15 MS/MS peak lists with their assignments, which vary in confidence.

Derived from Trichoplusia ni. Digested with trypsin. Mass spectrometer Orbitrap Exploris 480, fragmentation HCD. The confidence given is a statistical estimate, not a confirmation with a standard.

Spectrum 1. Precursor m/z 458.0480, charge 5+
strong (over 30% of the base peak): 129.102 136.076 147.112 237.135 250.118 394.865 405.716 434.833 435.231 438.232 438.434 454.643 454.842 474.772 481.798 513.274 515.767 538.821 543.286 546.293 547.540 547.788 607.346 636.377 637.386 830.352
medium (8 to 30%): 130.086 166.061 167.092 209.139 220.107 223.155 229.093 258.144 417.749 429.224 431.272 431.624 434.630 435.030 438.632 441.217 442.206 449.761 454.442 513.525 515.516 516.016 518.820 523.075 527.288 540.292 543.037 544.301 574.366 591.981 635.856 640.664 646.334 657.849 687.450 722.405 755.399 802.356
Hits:
* VHIYHHTQH[Carbamidomethyl]NTFRVVGRK [outside chance, 25%]
* VHIYH[Carbamidomethyl]HTQHNTFRVVGRK [outside chance, 25%]
* VHIYHH[Carbamidomethyl]TQHNTFRVVGRK [outside chance, 25%]
The doubt is over which residue is modified.
Assigned peaks (top candidate):
129.10  y1-H2O
130.09  y1-NH3
136.08  imm(Y)
147.11  y1
209.14  a2
237.14  b2
431.27  y7++
438.23  y17^5
438.43  y17^5 M+1
438.63  y17^5 M+2
442.21  b10+++
454.44  p-H2O^5
454.64  p-NH3^5
454.84  p-NH3^5 M+1
481.80  y8++
513.27  b4
538.82  y9++
546.29  y13+++
591.98  y14+++
635.86  y10++
646.33  y15+++

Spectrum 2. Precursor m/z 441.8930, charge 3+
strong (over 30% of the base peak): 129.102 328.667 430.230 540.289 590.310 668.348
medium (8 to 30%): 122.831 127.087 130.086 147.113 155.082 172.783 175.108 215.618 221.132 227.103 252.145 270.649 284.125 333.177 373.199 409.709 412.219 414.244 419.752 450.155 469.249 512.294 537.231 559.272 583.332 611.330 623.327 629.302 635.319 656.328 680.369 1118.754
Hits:
* [Carbamidomethyl]-SPRAAAGPEPGEK [probable, 90%]
Precursor mass error: -0.5 ppm | Matched intensity: 77% | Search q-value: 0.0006
Assigned peaks:
127.09  internal-GP-CO
129.10  y1-H2O
130.09  y1-NH3
147.11  y1
155.08  internal-GP
215.62  y4++
227.10  internal-PE
270.65  b5++
284.13  internal-GPE
328.67  y6++
333.18  y3
412.22  y4-H2O
430.23  y4
469.25  b4
512.29  a5
540.29  b5
559.27  y5
583.33  a6
590.31  y12++
611.33  b6
656.33  y6
668.35  b7

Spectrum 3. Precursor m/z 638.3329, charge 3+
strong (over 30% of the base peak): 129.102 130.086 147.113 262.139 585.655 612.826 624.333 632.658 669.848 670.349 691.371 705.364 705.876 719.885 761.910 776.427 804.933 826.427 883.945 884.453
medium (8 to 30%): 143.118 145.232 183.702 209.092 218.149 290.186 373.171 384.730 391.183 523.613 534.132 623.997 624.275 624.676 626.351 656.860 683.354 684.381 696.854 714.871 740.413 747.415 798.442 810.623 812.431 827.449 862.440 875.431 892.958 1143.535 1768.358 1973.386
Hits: not identified

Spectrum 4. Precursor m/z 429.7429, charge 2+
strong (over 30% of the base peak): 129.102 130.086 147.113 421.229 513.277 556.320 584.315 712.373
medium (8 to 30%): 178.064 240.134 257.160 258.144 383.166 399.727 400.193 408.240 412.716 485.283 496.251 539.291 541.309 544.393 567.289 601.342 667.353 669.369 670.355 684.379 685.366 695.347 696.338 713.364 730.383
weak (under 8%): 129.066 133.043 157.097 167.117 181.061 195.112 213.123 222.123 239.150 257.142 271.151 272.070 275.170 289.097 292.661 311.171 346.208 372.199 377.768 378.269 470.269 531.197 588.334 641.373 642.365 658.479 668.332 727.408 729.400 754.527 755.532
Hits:
* [Carbamyl]-ARELAQK [probable, 85%]
Precursor mass error: -0.8 ppm | Matched intensity: 69% | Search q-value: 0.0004
Assigned peaks:
129.10  y1-H2O
130.09  y1-NH3
147.11  y1
257.14  b4++
257.16  y2-H2O
258.14  y2-NH3
271.15  b2
275.17  y2
292.66  b5++
346.21  y3
372.20  a3
383.17  b3-NH3
400.19  b3
421.23  p-NH3++
470.27  internal-RELA
485.28  a4
496.25  b4-NH3
513.28  b4
556.32  a5
567.29  b5-NH3
584.32  b5
588.33  y5
684.38  a6
695.35  b6-NH3
712.37  b6
727.41  y6-NH3

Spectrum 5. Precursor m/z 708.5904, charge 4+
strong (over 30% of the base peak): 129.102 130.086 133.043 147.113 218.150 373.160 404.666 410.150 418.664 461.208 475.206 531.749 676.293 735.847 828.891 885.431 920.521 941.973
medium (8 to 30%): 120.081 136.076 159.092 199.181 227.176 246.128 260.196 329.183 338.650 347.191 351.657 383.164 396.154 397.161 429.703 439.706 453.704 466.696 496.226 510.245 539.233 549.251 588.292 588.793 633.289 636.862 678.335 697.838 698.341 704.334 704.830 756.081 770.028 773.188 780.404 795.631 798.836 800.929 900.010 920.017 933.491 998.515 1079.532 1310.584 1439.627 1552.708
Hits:
* [Carbamyl]-HRSDHC[Carbamidomethyl]ILLWDVYRGSMLSDEAK [favoured, 65%]
Assigned peaks:
129.10  y1-H2O
130.09  y1-NH3
133.04  imm(C(cam))
136.08  imm(Y)
147.11  y1
159.09  imm(W)
199.18  internal-IL-CO
218.15  y2
227.18  internal-IL
329.18  y3-H2O
338.65  b5++
347.19  y3
410.15  b6-NH3++
418.66  b6++
466.70  b7-NH3++
475.21  b7++
496.23  internal-RSDH
531.75  b8++
539.23  b4
549.25  y5
588.29  b9++
588.79  b9++ M+1
676.29  b5
678.34  y12++
704.33  p-NH3++++
735.85  y13++
828.89  y14++
885.43  y15++
941.97  y16++
998.52  y17++

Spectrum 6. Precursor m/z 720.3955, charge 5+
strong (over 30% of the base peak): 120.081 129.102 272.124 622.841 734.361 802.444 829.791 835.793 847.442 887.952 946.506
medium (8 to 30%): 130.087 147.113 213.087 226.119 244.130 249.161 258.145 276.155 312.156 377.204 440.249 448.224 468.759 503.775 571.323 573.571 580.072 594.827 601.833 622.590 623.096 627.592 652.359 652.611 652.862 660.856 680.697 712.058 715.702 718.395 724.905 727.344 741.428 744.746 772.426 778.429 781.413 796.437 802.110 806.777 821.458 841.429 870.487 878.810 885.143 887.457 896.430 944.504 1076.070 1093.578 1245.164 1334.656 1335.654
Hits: none found

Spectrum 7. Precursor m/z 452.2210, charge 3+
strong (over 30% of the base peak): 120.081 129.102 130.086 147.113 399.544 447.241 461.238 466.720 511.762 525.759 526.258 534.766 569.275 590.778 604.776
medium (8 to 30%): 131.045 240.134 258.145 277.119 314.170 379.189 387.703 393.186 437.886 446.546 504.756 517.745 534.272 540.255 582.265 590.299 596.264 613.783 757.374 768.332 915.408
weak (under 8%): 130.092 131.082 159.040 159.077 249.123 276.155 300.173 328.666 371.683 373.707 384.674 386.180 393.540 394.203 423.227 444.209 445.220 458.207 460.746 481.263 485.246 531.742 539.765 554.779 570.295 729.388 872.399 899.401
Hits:
* [Carbamyl]-DARNREFFEK [favoured, 80%]
Assigned peaks:
120.08  imm(F)
129.10  y1-H2O
130.09  y1-NH3
131.05  a1
147.11  y1
159.04  b1
258.15  y2-H2O
276.16  y2
328.67  b5++
384.67  b6-NH3++
386.18  b3
393.19  b6++
399.54  y9+++
423.23  y3
446.55  p-NH3+++
458.21  b7-NH3++
466.72  b7++
485.25  y7++
531.74  b8-NH3++
540.26  b8++
554.78  y8-NH3++
570.30  y4
590.30  y9-NH3++
596.26  b9-NH3++
604.78  b9++
768.33  b6-NH3
915.41  b7-NH3

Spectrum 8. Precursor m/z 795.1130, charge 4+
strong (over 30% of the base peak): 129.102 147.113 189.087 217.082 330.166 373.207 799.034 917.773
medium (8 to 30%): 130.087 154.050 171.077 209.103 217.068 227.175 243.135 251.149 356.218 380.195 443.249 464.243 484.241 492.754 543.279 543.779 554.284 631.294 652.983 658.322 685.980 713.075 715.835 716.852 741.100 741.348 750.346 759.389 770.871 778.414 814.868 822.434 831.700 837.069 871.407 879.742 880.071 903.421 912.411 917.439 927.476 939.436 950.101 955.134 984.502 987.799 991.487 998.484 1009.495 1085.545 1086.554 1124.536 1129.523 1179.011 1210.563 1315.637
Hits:
* SEILELHADDSKIES[Phospho]DTETGPAKEEPEK [secure, 98%]
Precursor mass error: -1.8 ppm | Matched intensity: 68% | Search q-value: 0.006
Assigned peaks:
129.10  y1-H2O
130.09  y1-NH3
147.11  y1
189.09  a2
209.10  internal-HA
217.08  b2
227.18  internal-IL
243.14  internal-EI
251.15  internal-LH
330.17  b3
356.22  internal-EIL
373.21  y3
380.20  y6++
443.25  b4
464.24  y8++
484.24  y4-H2O
492.75  y9++
543.28  y10++
543.78  y10++ M+1
554.28  b5-H2O
631.29  y5
658.32  y12++
715.84  y13++
741.10  y26++++
741.35  y26++++ M+1
750.35  y14-H3PO4++
759.39  y6
814.87  y15-H3PO4++
822.43  b7
831.70  y22+++
871.41  y16-H3PO4++
912.41  y24+++
927.48  y8
950.10  y25+++
984.50  y9
987.80  y26+++
1085.55  y10
1086.55  y10 M+1
1129.52  y21-H3PO4++
1210.56  b11
1315.64  y12

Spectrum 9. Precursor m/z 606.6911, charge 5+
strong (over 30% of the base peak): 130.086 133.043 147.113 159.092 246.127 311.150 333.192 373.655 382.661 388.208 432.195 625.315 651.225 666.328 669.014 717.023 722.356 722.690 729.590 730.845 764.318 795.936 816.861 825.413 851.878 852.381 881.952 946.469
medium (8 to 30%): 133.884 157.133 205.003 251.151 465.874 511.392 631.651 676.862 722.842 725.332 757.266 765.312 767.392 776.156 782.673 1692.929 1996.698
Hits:
* IHHTC[Carbamidomethyl]DVC[Carbamidomethyl]LELC[Carbamidomethyl]HNQARLSNHVWK isolated at M+2 [probable, 90%]
Matched intensity: 55% | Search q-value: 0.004
Assigned peaks:
130.09  y1-NH3
133.04  imm(C(cam))
147.11  y1
159.09  imm(W)
251.15  b2
333.19  y2
373.66  b6-H2O++
382.66  b6++
388.21  b3
432.20  b7++
666.33  y5-NH3
669.01  y16+++
676.86  y11++
722.36  y17+++
722.69  y17+++ M+1
764.32  b6
825.41  y13++
881.95  y14++
946.47  y15++

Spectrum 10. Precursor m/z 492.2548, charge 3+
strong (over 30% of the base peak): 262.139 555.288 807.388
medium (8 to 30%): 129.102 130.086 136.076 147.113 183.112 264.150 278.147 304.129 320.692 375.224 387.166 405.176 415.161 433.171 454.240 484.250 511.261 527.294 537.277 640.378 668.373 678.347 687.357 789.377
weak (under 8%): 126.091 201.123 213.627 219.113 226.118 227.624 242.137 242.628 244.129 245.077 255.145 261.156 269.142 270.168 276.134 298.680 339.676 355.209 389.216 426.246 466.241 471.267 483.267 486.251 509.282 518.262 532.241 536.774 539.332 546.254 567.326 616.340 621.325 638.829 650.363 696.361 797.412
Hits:
* TPREAIEGT[Dehydrated]YIDK [probable, 85%]
Precursor mass error: -2.6 ppm | Matched intensity: 72% | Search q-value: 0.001
Assigned peaks:
129.10  y1-H2O
130.09  y1-NH3
136.08  imm(Y)
147.11  y1
242.63  b4++
244.13  y2-H2O
262.14  y2
269.14  b5-H2O++
278.15  b5++
304.13  internal-GT[Dehydrated]Y
339.68  y6++
355.21  b3
375.22  y3
433.17  internal-EGT[Dehydrated]Y
454.24  internal-PREA
466.24  b4-H2O
484.25  b4
486.25  p-H2O+++
527.29  a5
537.28  b5-H2O
555.29  b5
567.33  internal-PREAI
621.33  y5
638.83  y11++
640.38  a6
650.36  b6-H2O
668.37  b6
678.35  y6
687.36  y12++
789.38  y7-H2O
797.41  b7
807.39  y7

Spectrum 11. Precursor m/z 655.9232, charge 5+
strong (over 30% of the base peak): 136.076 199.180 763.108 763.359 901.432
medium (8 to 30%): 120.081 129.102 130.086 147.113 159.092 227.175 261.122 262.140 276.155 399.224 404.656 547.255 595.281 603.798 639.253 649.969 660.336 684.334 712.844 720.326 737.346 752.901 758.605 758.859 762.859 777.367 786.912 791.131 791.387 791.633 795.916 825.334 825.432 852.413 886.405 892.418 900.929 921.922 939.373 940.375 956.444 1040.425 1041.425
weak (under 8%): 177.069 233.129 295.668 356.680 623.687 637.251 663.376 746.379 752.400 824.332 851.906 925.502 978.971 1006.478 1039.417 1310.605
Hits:
* LINERDEQIAHLASMEGSFNDLHSKYEK isolated at M+1 [probable, 90%]
Matched intensity: 36% | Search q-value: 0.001
Assigned peaks:
120.08  imm(F)
129.10  y1-H2O
130.09  y1-NH3
136.08  imm(Y)
147.11  y1
199.18  a2
227.18  b2
276.16  y2
660.34  b11++
684.33  y11++
712.84  y12++
752.40  b13++
752.90  b13++ M+1
777.37  y13++
786.91  b14-H2O++
795.92  b14++
852.41  b7-H2O
886.41  y15++
921.92  y16++

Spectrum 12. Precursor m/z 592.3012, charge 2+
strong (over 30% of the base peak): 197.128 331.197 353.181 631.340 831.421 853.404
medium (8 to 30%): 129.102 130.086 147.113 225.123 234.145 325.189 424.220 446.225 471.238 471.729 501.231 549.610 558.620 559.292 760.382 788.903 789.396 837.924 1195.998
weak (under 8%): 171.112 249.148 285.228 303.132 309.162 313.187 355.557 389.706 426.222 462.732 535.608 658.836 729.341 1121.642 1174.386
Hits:
* [Glu->pyro-Glu]-EIQAEGKDPSK [favoured, 75%]
Assigned peaks:
129.10  y1-H2O
130.09  y1-NH3
147.11  y1
197.13  a2
225.12  b2
234.15  y2
313.19  y3-H2O
325.19  a3
331.20  y3
353.18  b3
424.22  b4
446.23  y4
471.24  y9-H2O++
471.73  y9-NH3++
631.34  y6
760.38  y7
831.42  y8
853.40  b8

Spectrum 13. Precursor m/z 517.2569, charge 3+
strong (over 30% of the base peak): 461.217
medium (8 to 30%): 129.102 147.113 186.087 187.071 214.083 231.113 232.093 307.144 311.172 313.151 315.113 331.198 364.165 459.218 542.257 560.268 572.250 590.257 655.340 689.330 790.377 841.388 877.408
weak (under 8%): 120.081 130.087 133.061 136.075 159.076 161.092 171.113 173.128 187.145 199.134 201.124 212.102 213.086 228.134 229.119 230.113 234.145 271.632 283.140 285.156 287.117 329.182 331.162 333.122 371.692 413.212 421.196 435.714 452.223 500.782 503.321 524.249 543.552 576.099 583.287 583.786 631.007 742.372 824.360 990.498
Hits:
* [Carbamidomethyl]-SSVQTLSTVEPGC[Carbamidomethyl]K [favoured, 75%]
Assigned peaks:
129.10  y1-H2O
130.09  y1-NH3
147.11  y1
173.13  internal-LS-CO
201.12  internal-LS
212.10  internal-QT-H2O
214.08  b2-H2O
228.13  internal-VQ
229.12  internal-VE
230.11  internal-QT
231.11  y4++
232.09  b2
287.12  y5-NH3++
307.14  y2
311.17  internal-VQT-H2O
313.15  b3-H2O
315.11  internal-PGC[Carbamidomethyl]
329.18  internal-VQT
331.16  b3
364.17  y3
459.22  b4
461.22  y4
542.26  b5-H2O
560.27  b5
572.25  y5-H2O
590.26  y5
655.34  b6-H2O
689.33  y6
742.37  b7-H2O
790.38  y7
877.41  y8
990.50  y9

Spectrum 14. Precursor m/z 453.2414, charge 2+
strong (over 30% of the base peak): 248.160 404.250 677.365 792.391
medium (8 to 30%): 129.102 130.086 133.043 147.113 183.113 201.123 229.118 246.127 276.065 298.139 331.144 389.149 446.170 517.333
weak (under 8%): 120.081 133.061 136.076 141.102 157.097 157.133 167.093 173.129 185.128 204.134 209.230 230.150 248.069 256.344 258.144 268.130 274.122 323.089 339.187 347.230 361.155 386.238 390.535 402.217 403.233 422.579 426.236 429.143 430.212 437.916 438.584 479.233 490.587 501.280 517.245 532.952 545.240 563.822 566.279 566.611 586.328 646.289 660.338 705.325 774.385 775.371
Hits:
* IDC[Carbamidomethyl]IGVTK [secure, 99%]
Precursor mass error: -0.6 ppm | Matched intensity: 76% | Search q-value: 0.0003
Assigned peaks:
129.10  y1-H2O
130.09  y1-NH3
133.04  imm(C(cam))
147.11  y1
157.10  internal-GV
201.12  a2
229.12  b2
230.15  y2-H2O
246.13  internal-C[Carbamidomethyl]I-CO
248.07  internal-DC[Carbamidomethyl]-CO
248.16  y2
258.14  internal-GVT
274.12  internal-C[Carbamidomethyl]I
276.07  internal-DC[Carbamidomethyl]
331.14  internal-C[Carbamidomethyl]IG
339.19  y6++
347.23  y3
361.16  a3
386.24  y4-H2O
389.15  b3
404.25  y4
430.21  internal-C[Carbamidomethyl]IGV
446.17  internal-DC[Carbamidomethyl]IG
517.33  y5
660.34  y6-NH3
677.37  y6
774.39  y7-H2O
775.37  y7-NH3
792.39  y7

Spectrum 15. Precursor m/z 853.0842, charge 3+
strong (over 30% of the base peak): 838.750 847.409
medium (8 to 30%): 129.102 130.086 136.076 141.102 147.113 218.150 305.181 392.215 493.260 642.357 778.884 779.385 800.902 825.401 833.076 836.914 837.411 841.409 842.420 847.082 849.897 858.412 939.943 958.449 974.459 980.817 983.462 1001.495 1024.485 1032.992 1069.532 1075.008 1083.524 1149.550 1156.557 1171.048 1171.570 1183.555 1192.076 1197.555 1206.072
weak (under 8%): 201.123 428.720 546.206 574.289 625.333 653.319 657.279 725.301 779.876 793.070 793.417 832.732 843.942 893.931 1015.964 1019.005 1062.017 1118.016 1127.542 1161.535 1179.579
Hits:
* [Carbamyl]-RTLLDETEERSLNDYSVTSSAK [favoured, 75%]
Assigned peaks:
129.10  y1-H2O
130.09  y1-NH3
136.08  imm(Y)
147.11  y1
201.12  y2-NH3
218.15  y2
305.18  y3
392.22  y4
493.26  y5
625.33  b5-NH3
642.36  b5
778.88  y14++
779.39  y14++ M+1
800.90  b13++
825.40  y8-NH3
842.42  y8
847.08  p-H2O+++
847.41  p-NH3+++
849.90  b14-NH3++
858.41  b14++
893.93  y16++
939.94  b15++
958.45  y17++
974.46  b16-H2O++
983.46  b16++
1001.50  b8
1015.96  y18++
1024.49  b17-NH3++
1032.99  b17++
1075.01  b18-NH3++
1083.52  b18++
1118.02  b19-H2O++
1161.54  b20-H2O++
1171.05  y21-NH3++
1179.58  y21++
1197.56  b21-NH3++
1206.07  b21++